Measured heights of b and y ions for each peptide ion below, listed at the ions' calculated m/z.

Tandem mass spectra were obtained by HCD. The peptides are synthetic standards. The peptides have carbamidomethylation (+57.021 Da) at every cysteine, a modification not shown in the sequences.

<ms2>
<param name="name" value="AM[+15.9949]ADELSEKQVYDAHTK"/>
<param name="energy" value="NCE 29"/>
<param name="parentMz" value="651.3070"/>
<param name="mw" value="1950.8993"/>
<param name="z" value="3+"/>
<peaks>
<ion mz="147.113" intensity="30" assignment="y1"/>
<ion mz="219.080" intensity="351" assignment="b2"/>
<ion mz="248.160" intensity="108" assignment="y2"/>
<ion mz="290.117" intensity="72" assignment="b3"/>
<ion mz="367.677" intensity="17" assignment="y6^2"/>
<ion mz="385.219" intensity="76" assignment="y3"/>
<ion mz="405.144" intensity="34" assignment="b4"/>
<ion mz="456.257" intensity="203" assignment="y4"/>
<ion mz="534.186" intensity="42" assignment="b5"/>
<ion mz="545.288" intensity="52" assignment="y9^2"/>
<ion mz="560.253" intensity="41" assignment="b10^2"/>
<ion mz="571.283" intensity="129" assignment="y5"/>
<ion mz="609.809" intensity="18" assignment="y10^2"/>
<ion mz="647.271" intensity="18" assignment="b6"/>
<ion mz="653.325" intensity="121" assignment="y11^2"/>
<ion mz="709.867" intensity="117" assignment="y12^2"/>
<ion mz="734.347" intensity="308" assignment="y6"/>
<ion mz="774.389" intensity="138" assignment="y13^2"/>
<ion mz="831.902" intensity="280" assignment="y14^2"/>
<ion mz="833.415" intensity="240" assignment="y7"/>
<ion mz="867.421" intensity="1000" assignment="y15^2"/>
<ion mz="940.938" intensity="46" assignment="y16^2"/>
<ion mz="961.474" intensity="147" assignment="y8"/>
<ion mz="991.440" intensity="15" assignment="b9"/>
<ion mz="1089.569" intensity="48" assignment="y9"/>
<ion mz="1119.499" intensity="16" assignment="b10"/>
<ion mz="1218.611" intensity="42" assignment="y10"/>
<ion mz="1305.643" intensity="53" assignment="y11"/>
</peaks>
</ms2>

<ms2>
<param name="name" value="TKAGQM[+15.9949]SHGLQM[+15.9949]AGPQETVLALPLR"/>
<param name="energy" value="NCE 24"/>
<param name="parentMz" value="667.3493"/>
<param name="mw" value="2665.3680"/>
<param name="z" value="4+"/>
<peaks>
<ion mz="175.119" intensity="20" assignment="y1"/>
<ion mz="193.132" intensity="8" assignment="y3^2"/>
<ion mz="230.150" intensity="16" assignment="b2"/>
<ion mz="249.674" intensity="16" assignment="y4^2"/>
<ion mz="288.203" intensity="6" assignment="y2"/>
<ion mz="341.734" intensity="77" assignment="y6^2"/>
<ion mz="385.256" intensity="274" assignment="y3"/>
<ion mz="385.857" intensity="5" assignment="b11^3"/>
<ion mz="391.268" intensity="18" assignment="y7^2"/>
<ion mz="434.869" intensity="6" assignment="b12^3"/>
<ion mz="441.792" intensity="8" assignment="y8^2"/>
<ion mz="477.555" intensity="18" assignment="b14^3"/>
<ion mz="498.340" intensity="299" assignment="y4"/>
<ion mz="509.906" intensity="6" assignment="b15^3"/>
<ion mz="514.253" intensity="9" assignment="b10^2"/>
<ion mz="552.592" intensity="82" assignment="b16^3"/>
<ion mz="569.377" intensity="586" assignment="y5"/>
<ion mz="578.282" intensity="22" assignment="b11^2"/>
<ion mz="595.607" intensity="189" assignment="b17^3"/>
<ion mz="618.869" intensity="17" assignment="y11^2"/>
<ion mz="629.289" intensity="233" assignment="b18^3"/>
<ion mz="651.800" intensity="35" assignment="b12^2"/>
<ion mz="662.312" intensity="64" assignment="b19^3"/>
<ion mz="682.461" intensity="1000" assignment="y6"/>
<ion mz="687.319" intensity="90" assignment="b13^2"/>
<ion mz="700.007" intensity="64" assignment="b20^3"/>
<ion mz="715.829" intensity="255" assignment="b14^2"/>
<ion mz="723.686" intensity="32" assignment="b21^3"/>
<ion mz="761.380" intensity="6" assignment="b22^3"/>
<ion mz="764.356" intensity="25" assignment="b15^2"/>
<ion mz="781.529" intensity="116" assignment="y7"/>
<ion mz="813.082" intensity="11" assignment="y23^3"/>
<ion mz="828.385" intensity="163" assignment="b16^2"/>
<ion mz="857.393" intensity="10" assignment="b8"/>
<ion mz="882.577" intensity="64" assignment="y8"/>
<ion mz="892.906" intensity="141" assignment="b17^2"/>
<ion mz="943.430" intensity="174" assignment="b18^2"/>
<ion mz="992.964" intensity="195" assignment="b19^2"/>
<ion mz="1011.620" intensity="23" assignment="y9"/>
<ion mz="1049.506" intensity="13" assignment="b20^2"/>
<ion mz="1085.025" intensity="30" assignment="b21^2"/>
<ion mz="1139.678" intensity="5" assignment="y10"/>
</peaks>
</ms2>

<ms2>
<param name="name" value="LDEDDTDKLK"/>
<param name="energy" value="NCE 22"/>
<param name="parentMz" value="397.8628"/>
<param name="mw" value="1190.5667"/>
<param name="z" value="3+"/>
<peaks>
<ion mz="147.113" intensity="43" assignment="y1"/>
<ion mz="194.650" intensity="6" assignment="y3^2"/>
<ion mz="229.118" intensity="84" assignment="b2"/>
<ion mz="252.163" intensity="2" assignment="y4^2"/>
<ion mz="260.197" intensity="20" assignment="y2"/>
<ion mz="302.687" intensity="42" assignment="y5^2"/>
<ion mz="358.161" intensity="6" assignment="b3"/>
<ion mz="360.200" intensity="29" assignment="y6^2"/>
<ion mz="388.292" intensity="37" assignment="y3"/>
<ion mz="417.714" intensity="67" assignment="y7^2"/>
<ion mz="482.235" intensity="219" assignment="y8^2"/>
<ion mz="503.319" intensity="36" assignment="y4"/>
<ion mz="539.749" intensity="1000" assignment="y9^2"/>
<ion mz="588.215" intensity="11" assignment="b5"/>
<ion mz="604.366" intensity="37" assignment="y5"/>
<ion mz="719.393" intensity="44" assignment="y6"/>
<ion mz="804.289" intensity="3" assignment="b7"/>
<ion mz="834.420" intensity="101" assignment="y7"/>
<ion mz="932.384" intensity="21" assignment="b8"/>
</peaks>
</ms2>

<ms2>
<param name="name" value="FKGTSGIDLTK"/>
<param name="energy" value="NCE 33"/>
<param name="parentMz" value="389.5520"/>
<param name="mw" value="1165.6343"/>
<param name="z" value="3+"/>
<peaks>
<ion mz="147.113" intensity="550" assignment="y1"/>
<ion mz="248.160" intensity="1000" assignment="y2"/>
<ion mz="276.171" intensity="67" assignment="b2"/>
<ion mz="295.181" intensity="20" assignment="y5^2"/>
<ion mz="333.192" intensity="58" assignment="b3"/>
<ion mz="361.245" intensity="297" assignment="y3"/>
<ion mz="434.240" intensity="17" assignment="b4"/>
<ion mz="476.271" intensity="961" assignment="y4"/>
<ion mz="510.290" intensity="26" assignment="y10^2"/>
<ion mz="521.272" intensity="20" assignment="b5"/>
<ion mz="578.293" intensity="274" assignment="b6"/>
<ion mz="589.356" intensity="103" assignment="y5"/>
<ion mz="646.377" intensity="91" assignment="y6"/>
<ion mz="691.377" intensity="24" assignment="b7"/>
<ion mz="733.409" intensity="53" assignment="y7"/>
<ion mz="834.457" intensity="20" assignment="y8"/>
<ion mz="891.478" intensity="12" assignment="y9"/>
</peaks>
</ms2>

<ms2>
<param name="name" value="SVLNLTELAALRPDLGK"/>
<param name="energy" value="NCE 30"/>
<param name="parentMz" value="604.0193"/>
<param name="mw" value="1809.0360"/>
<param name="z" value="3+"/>
<peaks>
<ion mz="147.113" intensity="47" assignment="y1"/>
<ion mz="159.113" intensity="1000" assignment="y3^2"/>
<ion mz="187.108" intensity="484" assignment="b2"/>
<ion mz="204.134" intensity="37" assignment="y2"/>
<ion mz="300.192" intensity="88" assignment="b3"/>
<ion mz="317.218" intensity="167" assignment="y3"/>
<ion mz="527.319" intensity="130" assignment="b5"/>
<ion mz="527.324" intensity="130" assignment="y10^2"/>
<ion mz="529.298" intensity="99" assignment="y5"/>
<ion mz="591.846" intensity="198" assignment="y11^2"/>
<ion mz="642.370" intensity="711" assignment="y12^2"/>
<ion mz="685.399" intensity="90" assignment="y6"/>
<ion mz="698.912" intensity="474" assignment="y13^2"/>
<ion mz="747.420" intensity="65" assignment="b14^2"/>
<ion mz="755.933" intensity="663" assignment="y14^2"/>
<ion mz="798.483" intensity="94" assignment="y7"/>
<ion mz="803.962" intensity="157" assignment="b15^2"/>
<ion mz="812.475" intensity="969" assignment="y15^2"/>
<ion mz="869.520" intensity="164" assignment="y8"/>
<ion mz="940.557" intensity="225" assignment="y9"/>
<ion mz="1053.641" intensity="117" assignment="y10"/>
<ion mz="1182.684" intensity="88" assignment="y11"/>
<ion mz="1283.732" intensity="82" assignment="y12"/>
</peaks>
</ms2>

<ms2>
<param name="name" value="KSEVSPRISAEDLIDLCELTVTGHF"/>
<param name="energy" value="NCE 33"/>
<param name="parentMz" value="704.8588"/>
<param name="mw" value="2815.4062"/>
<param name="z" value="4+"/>
<peaks>
<ion mz="166.086" intensity="563" assignment="y1"/>
<ion mz="216.134" intensity="42" assignment="b2"/>
<ion mz="303.145" intensity="1000" assignment="y2"/>
<ion mz="360.167" intensity="90" assignment="y3"/>
<ion mz="444.245" intensity="94" assignment="b4"/>
<ion mz="461.214" intensity="216" assignment="y4"/>
<ion mz="528.296" intensity="41" assignment="b10^2"/>
<ion mz="560.283" intensity="162" assignment="y5"/>
<ion mz="650.331" intensity="425" assignment="b12^2"/>
<ion mz="661.330" intensity="219" assignment="y6"/>
<ion mz="706.873" intensity="491" assignment="b13^2"/>
<ion mz="762.719" intensity="73" assignment="y20^3"/>
<ion mz="763.415" intensity="293" assignment="b14^2"/>
<ion mz="774.414" intensity="154" assignment="y7"/>
<ion mz="820.928" intensity="551" assignment="b15^2"/>
<ion mz="877.470" intensity="95" assignment="b16^2"/>
<ion mz="896.778" intensity="276" assignment="y24^3"/>
<ion mz="903.457" intensity="103" assignment="y8"/>
<ion mz="1022.007" intensity="83" assignment="b18^2"/>
<ion mz="1129.073" intensity="113" assignment="b20^2"/>
<ion mz="1143.575" intensity="193" assignment="y20^2"/>
</peaks>
</ms2>

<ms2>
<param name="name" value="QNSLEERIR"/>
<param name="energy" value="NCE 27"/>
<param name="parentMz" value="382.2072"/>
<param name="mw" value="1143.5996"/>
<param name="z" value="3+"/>
<peaks>
<ion mz="175.119" intensity="110" assignment="y1"/>
<ion mz="222.656" intensity="87" assignment="y3^2"/>
<ion mz="243.109" intensity="15" assignment="b2"/>
<ion mz="287.177" intensity="562" assignment="y4^2"/>
<ion mz="288.203" intensity="33" assignment="y2"/>
<ion mz="351.698" intensity="1000" assignment="y5^2"/>
<ion mz="408.240" intensity="282" assignment="y6^2"/>
<ion mz="429.209" intensity="4" assignment="b7^2"/>
<ion mz="444.304" intensity="9" assignment="y3"/>
<ion mz="451.756" intensity="875" assignment="y7^2"/>
<ion mz="485.751" intensity="14" assignment="b8^2"/>
<ion mz="508.778" intensity="337" assignment="y8^2"/>
<ion mz="573.347" intensity="9" assignment="y4"/>
<ion mz="702.389" intensity="7" assignment="y5"/>
</peaks>
</ms2>

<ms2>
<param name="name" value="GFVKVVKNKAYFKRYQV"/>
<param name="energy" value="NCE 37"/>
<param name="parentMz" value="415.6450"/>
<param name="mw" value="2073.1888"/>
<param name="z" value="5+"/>
<peaks>
<ion mz="118.086" intensity="773" assignment="y1"/>
<ion mz="205.097" intensity="899" assignment="b2"/>
<ion mz="246.145" intensity="60" assignment="y2"/>
<ion mz="304.166" intensity="175" assignment="b3"/>
<ion mz="347.206" intensity="91" assignment="y5^2"/>
<ion mz="420.740" intensity="180" assignment="y6^2"/>
<ion mz="432.261" intensity="181" assignment="b4"/>
<ion mz="482.273" intensity="134" assignment="y11^3"/>
<ion mz="502.272" intensity="258" assignment="y7^2"/>
<ion mz="515.296" intensity="268" assignment="y12^3"/>
<ion mz="531.329" intensity="460" assignment="b5"/>
<ion mz="537.790" intensity="233" assignment="y8^2"/>
<ion mz="565.309" intensity="590" assignment="y4"/>
<ion mz="601.838" intensity="275" assignment="y9^2"/>
<ion mz="630.397" intensity="80" assignment="b6"/>
<ion mz="658.859" intensity="559" assignment="y10^2"/>
<ion mz="691.403" intensity="216" assignment="b12^2"/>
<ion mz="693.404" intensity="867" assignment="y5"/>
<ion mz="722.907" intensity="577" assignment="y11^2"/>
<ion mz="772.441" intensity="400" assignment="y12^2"/>
<ion mz="840.473" intensity="926" assignment="y6"/>
<ion mz="1003.536" intensity="1000" assignment="y7"/>
<ion mz="1074.573" intensity="940" assignment="y8"/>
<ion mz="1202.668" intensity="273" assignment="y9"/>
<ion mz="1316.711" intensity="212" assignment="y10"/>
</peaks>
</ms2>

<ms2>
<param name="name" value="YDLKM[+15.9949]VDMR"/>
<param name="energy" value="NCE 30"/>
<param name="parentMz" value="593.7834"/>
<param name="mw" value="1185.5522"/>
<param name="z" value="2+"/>
<peaks>
<ion mz="175.119" intensity="77" assignment="y1"/>
<ion mz="279.098" intensity="203" assignment="b2"/>
<ion mz="306.159" intensity="1000" assignment="y2"/>
<ion mz="392.182" intensity="23" assignment="b3"/>
<ion mz="398.196" intensity="125" assignment="y6^2"/>
<ion mz="421.186" intensity="48" assignment="y3"/>
<ion mz="454.738" intensity="384" assignment="y7^2"/>
<ion mz="512.252" intensity="83" assignment="y8^2"/>
<ion mz="520.255" intensity="126" assignment="y4"/>
<ion mz="667.290" intensity="285" assignment="y5"/>
<ion mz="795.385" intensity="138" assignment="y6"/>
<ion mz="881.407" intensity="181" assignment="b7"/>
<ion mz="908.469" intensity="65" assignment="y7"/>
</peaks>
</ms2>

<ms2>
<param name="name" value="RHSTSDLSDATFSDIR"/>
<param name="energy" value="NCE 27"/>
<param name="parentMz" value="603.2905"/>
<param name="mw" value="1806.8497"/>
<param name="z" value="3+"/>
<peaks>
<ion mz="175.119" intensity="63" assignment="y1"/>
<ion mz="285.143" intensity="17" assignment="b5^2"/>
<ion mz="288.203" intensity="427" assignment="y2"/>
<ion mz="294.167" intensity="51" assignment="b2"/>
<ion mz="319.169" intensity="71" assignment="y5^2"/>
<ion mz="342.657" intensity="551" assignment="b6^2"/>
<ion mz="369.693" intensity="53" assignment="y6^2"/>
<ion mz="381.199" intensity="16" assignment="b3"/>
<ion mz="399.199" intensity="232" assignment="b7^2"/>
<ion mz="403.230" intensity="55" assignment="y3"/>
<ion mz="442.715" intensity="241" assignment="b8^2"/>
<ion mz="482.247" intensity="67" assignment="b4"/>
<ion mz="490.262" intensity="335" assignment="y4"/>
<ion mz="500.228" intensity="1000" assignment="b9^2"/>
<ion mz="535.747" intensity="402" assignment="b10^2"/>
<ion mz="569.279" intensity="55" assignment="b5"/>
<ion mz="586.271" intensity="188" assignment="b11^2"/>
<ion mz="637.330" intensity="673" assignment="y5"/>
<ion mz="684.306" intensity="537" assignment="b6"/>
<ion mz="703.321" intensity="19" assignment="b13^2"/>
<ion mz="738.378" intensity="602" assignment="y6"/>
<ion mz="760.834" intensity="24" assignment="b14^2"/>
<ion mz="797.390" intensity="247" assignment="b7"/>
<ion mz="809.415" intensity="258" assignment="y7"/>
<ion mz="884.422" intensity="108" assignment="b8"/>
<ion mz="924.442" intensity="281" assignment="y8"/>
<ion mz="999.449" intensity="168" assignment="b9"/>
<ion mz="1011.474" intensity="254" assignment="y9"/>
<ion mz="1070.486" intensity="123" assignment="b10"/>
<ion mz="1124.558" intensity="17" assignment="y10"/>
<ion mz="1171.534" intensity="33" assignment="b11"/>
</peaks>
</ms2>